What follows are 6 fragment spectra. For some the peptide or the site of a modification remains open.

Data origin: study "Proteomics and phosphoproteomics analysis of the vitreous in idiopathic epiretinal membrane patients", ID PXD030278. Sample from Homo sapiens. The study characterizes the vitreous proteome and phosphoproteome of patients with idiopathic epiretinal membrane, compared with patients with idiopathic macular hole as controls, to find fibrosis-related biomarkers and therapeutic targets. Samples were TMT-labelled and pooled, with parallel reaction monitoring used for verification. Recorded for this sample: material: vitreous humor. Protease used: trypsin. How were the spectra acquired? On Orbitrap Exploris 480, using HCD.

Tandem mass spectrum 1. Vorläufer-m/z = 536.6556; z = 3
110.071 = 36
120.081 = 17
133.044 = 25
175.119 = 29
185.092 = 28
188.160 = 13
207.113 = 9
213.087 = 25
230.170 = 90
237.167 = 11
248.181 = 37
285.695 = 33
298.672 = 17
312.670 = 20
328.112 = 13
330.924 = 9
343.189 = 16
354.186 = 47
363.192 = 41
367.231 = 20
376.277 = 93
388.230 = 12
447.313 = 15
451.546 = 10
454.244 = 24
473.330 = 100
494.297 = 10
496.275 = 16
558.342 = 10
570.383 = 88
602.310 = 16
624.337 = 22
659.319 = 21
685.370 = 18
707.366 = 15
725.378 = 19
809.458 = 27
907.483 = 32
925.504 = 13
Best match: (+229.16)-HQ(+0.98)QTVTIPPK(+229.16) (very likely, 95%); or (+229.16)-HQQ(+0.98)TVTIPPK(+229.16) (long shot, 5%)
The site of the modification is ambiguous.
Modified residues: a TMT 6/10/11-plex tag on the N-terminus, deamidation on Q2 and a TMT 6/10/11-plex tag on K10
Share of listed intensity explained: 66%
Protein match: Complement C3 (C3, P01024)
Species: Homo sapiens
Fragment annotation, assuming the first: 110.071 (immonium H); 230.170 (tag ion); 237.167 (y2++); 285.695 (y3++); 312.670 (b3++); 354.186 (b4-H2O++); 363.192 (b4++); 367.231 (b1+); 376.277 (y1+); 454.244 (b6-H2O++); 473.330 (y2+); 496.275 (b2+); 570.383 (y3+); 624.337 (b3+); 707.366 (b4-H2O+); 725.378 (b4+); 907.483 (b6-H2O+); 925.504 (b6+)

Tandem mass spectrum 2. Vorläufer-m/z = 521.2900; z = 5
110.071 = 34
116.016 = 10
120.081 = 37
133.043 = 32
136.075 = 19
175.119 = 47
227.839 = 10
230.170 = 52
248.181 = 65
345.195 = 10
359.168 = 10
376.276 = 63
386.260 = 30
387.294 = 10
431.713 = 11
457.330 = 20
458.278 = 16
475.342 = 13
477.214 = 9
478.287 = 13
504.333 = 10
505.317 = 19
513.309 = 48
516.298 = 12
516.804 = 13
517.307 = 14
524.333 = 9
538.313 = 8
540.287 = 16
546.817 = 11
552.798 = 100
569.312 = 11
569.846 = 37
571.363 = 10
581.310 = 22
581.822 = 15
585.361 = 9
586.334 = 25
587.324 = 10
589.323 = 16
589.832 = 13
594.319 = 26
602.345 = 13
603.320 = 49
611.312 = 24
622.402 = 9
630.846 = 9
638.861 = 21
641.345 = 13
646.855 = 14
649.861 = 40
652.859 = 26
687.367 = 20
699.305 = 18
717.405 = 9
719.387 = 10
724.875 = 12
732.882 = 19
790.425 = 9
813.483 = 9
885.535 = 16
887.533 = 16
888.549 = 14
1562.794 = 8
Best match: (+229.16)-DLLFRDDTVC(+57.02)LAK(+229.16)LH(+57.02)DR (toss-up, 45%); or (+229.16)-DLLFRDDTVC(+57.02)LAK(+229.16)LHD(+57.02)R (long shot, 10%)
The site of the modification is ambiguous.
Fragment annotation, assuming the first: 110.071 (immonium H); 120.081 (immonium F); 133.043 (immonium C(cam)); 175.119 (y1+); 230.170 (tag ion); 345.195 (b1+); 458.278 (b2+); 513.309 (y6++); 552.798 (b7++); 569.846 (y7++); 571.363 (b3+); 594.319 (b8-H2O++); 603.320 (b8++); 641.345 (y8-NH3++); 649.861 (y8++); 652.859 (b9++)

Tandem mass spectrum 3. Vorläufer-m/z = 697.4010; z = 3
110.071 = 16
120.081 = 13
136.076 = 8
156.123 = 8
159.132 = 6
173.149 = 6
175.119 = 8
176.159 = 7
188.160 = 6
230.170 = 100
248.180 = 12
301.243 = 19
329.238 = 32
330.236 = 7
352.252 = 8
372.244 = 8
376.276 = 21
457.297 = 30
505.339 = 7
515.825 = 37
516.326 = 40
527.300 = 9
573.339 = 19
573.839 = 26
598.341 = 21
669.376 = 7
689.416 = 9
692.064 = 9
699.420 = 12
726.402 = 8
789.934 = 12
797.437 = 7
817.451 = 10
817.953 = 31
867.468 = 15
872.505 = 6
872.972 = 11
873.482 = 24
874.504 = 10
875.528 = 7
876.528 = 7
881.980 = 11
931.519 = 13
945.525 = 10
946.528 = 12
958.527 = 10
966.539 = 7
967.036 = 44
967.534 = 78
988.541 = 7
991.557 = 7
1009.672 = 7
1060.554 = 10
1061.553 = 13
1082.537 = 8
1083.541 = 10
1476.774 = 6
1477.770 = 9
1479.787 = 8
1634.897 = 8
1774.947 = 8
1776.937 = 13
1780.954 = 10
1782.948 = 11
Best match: (+229.16)-VQPYLDDFQK(+229.16)K(+229.16) + a sodium ion in place of a proton (+21.982 Da) (site open) (very likely, 90%)
Protein match: Apolipoprotein A-I (APOA1, P02647)
Species: Homo sapiens
Fragment annotation: 120.081 (immonium F); 136.076 (immonium Y); 230.170 (tag ion); 301.243 (a1+); 329.238 (b1+); 376.276 (y1+); 457.297 (b2+); 573.339 (y5++); 573.839 (y5++ isotope); 817.451 (y9++); 872.972 (y10-NH3++); 873.482 (y10-NH3++ isotope); 945.525 (b6+); 1082.537 (b7+); 1083.541 (b7+ isotope)

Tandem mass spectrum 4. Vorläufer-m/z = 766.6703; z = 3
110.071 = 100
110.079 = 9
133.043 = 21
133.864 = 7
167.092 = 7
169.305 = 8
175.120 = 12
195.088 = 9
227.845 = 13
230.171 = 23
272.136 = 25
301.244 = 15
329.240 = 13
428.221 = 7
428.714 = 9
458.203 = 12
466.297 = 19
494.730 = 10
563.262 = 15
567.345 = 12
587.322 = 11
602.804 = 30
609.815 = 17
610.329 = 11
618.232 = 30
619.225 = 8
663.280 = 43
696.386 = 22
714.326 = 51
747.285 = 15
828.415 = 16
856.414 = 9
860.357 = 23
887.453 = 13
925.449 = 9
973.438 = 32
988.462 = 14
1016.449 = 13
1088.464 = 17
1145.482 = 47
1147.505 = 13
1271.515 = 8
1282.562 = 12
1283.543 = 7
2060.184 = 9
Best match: (+229.16)-VHTEC(+57.02)C(+57.02)HGDLLEC(+57.02)ADD(-18.01)R (very likely, 85%)
Modified residues: a TMT 6/10/11-plex tag on the N-terminus, carbamidomethylation on C5, carbamidomethylation on C6, carbamidomethylation on C13 and dehydration on D16
Share of listed intensity explained: 66%
Protein match: Albumin (ALB, P02768)
Species: Homo sapiens
Fragment annotation: 110.071 (immonium H); 133.043 (immonium C(cam)); 167.092 (int(HG-CO)); 175.120 (y1+); 195.088 (int(HG)); 230.171 (tag ion); 272.136 (y2+); 301.244 (a1+); 329.240 (b1+); 428.714 (b5++); 458.203 (y4+); 466.297 (b2+); 567.345 (b3+); 618.232 (y5+); 663.280 (b9++); 696.386 (b4+); 747.285 (y6+); 856.414 (b5+); 860.357 (y7+); 973.438 (y8+); 1016.449 (b6+); 1088.464 (y9+); 1145.482 (y10+); 1282.562 (y11+)

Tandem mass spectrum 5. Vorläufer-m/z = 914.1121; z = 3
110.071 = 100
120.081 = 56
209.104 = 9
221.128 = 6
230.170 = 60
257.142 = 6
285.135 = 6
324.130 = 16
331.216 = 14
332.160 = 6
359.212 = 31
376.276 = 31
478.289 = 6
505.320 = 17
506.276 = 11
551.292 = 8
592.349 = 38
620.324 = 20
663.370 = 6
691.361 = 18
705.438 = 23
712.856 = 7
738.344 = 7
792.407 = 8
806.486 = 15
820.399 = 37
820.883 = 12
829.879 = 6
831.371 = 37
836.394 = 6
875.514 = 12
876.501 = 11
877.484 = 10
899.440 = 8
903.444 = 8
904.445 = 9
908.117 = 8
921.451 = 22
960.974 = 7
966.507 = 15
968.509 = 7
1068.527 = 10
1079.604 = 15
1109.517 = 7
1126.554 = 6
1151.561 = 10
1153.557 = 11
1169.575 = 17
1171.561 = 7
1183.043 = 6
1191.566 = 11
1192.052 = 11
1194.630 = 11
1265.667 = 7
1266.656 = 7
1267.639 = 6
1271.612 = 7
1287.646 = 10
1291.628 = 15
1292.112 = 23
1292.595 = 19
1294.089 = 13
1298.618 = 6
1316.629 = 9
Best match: none found

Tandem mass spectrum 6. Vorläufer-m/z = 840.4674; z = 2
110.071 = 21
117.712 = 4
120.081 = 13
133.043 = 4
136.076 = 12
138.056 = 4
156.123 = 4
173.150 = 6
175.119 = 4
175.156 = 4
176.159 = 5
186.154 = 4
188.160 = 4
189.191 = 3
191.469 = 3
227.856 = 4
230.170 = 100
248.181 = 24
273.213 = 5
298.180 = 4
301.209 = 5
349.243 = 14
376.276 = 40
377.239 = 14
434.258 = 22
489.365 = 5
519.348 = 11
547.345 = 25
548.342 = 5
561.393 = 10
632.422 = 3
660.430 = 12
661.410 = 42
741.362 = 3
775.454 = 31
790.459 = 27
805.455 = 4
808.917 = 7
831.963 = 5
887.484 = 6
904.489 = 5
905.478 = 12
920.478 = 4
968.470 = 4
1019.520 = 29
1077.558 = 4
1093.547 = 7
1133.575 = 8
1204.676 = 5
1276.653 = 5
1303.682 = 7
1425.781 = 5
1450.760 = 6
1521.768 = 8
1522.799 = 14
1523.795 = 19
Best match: (+229.16)-FGLLDEDGK(+100.02)K(+229.16) (very likely, 90%)
Modified residues: a TMT 6/10/11-plex tag on the N-terminus, succinylation on K9 and a TMT 6/10/11-plex tag on K10
Share of listed intensity explained: 60%
Fragment annotation: 120.081 (immonium F); 230.170 (tag ion); 349.243 (a1+); 376.276 (y1+); 377.239 (b1+); 434.258 (b2+); 519.348 (a3+); 547.345 (b3+); 660.430 (b4+); 661.410 (y3+); 775.454 (b5+); 831.963 (precursor-NH3++); 887.484 (y5-H2O+); 904.489 (b6+); 905.478 (y5+); 1019.520 (b7+); 1133.575 (y7+); 1303.682 (y9+)